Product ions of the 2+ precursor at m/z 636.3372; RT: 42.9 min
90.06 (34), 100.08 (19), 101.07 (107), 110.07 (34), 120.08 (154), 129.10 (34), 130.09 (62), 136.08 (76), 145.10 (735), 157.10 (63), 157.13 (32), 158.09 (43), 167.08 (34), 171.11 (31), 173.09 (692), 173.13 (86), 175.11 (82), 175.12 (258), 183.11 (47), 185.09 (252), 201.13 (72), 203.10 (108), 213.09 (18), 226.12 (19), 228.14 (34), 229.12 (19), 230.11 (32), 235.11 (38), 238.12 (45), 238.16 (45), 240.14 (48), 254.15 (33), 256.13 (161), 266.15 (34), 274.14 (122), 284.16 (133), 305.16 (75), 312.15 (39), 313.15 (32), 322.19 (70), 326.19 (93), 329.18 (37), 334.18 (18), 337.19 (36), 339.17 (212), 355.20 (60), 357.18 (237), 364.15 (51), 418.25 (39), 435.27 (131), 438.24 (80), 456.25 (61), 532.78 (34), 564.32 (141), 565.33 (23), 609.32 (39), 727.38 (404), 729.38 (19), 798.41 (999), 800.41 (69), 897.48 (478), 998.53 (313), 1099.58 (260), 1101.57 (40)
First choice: TATTVAYEIFR
Estimated probability: 99%
Other possibilities: n/a
Theoretical neutral mass: 1270.6558 Da
Precursor mass error: +3.2 ppm
Matched intensity: 79%
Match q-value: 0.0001
Protein match: Ribonuclease, Rne/Rng family (MXAN_5640, Q1D0P4)
Taxon: Myxococcus xanthus
Residues the ladder does not order: T1-A2
Peak annotations: 798.41 (y6), 145.10 (a2), 173.09 (b2), 897.48 (y7), 727.38 (y5), 998.53 (y8), 1099.58 (y9), 175.12 (y1), 185.09 (TT-H2O internal), 357.18 (b4-H2O), 256.13 (b3-H2O), 120.08 (F immonium), 564.32 (y4), 435.27 (y3), 274.14 (b3), 203.10 (TT internal), 173.13 (TV-CO internal), 175.11 (TT-CO internal), 136.08 (Y immonium), 305.16 (y2-NH3), 201.13 (TV internal), 322.19 (y2), 456.25 (b5-H2O), 364.15 (AYE internal), 183.11 (TV-H2O internal), 158.09 (y1-NH3), 418.25 (y3-NH3), 235.11 (AY internal), 171.11 (VA internal), 334.18 (VAY internal)

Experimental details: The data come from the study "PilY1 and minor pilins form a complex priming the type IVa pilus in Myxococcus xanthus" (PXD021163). Source organism: Myxococcus xanthus DK 1622. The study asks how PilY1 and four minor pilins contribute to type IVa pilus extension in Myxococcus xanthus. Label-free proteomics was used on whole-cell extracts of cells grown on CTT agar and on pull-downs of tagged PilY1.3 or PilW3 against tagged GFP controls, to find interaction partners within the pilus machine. Sample details: strain: DK1622 derivative. Proteolysis: trypsin. Analysis was carried out on Q Exactive.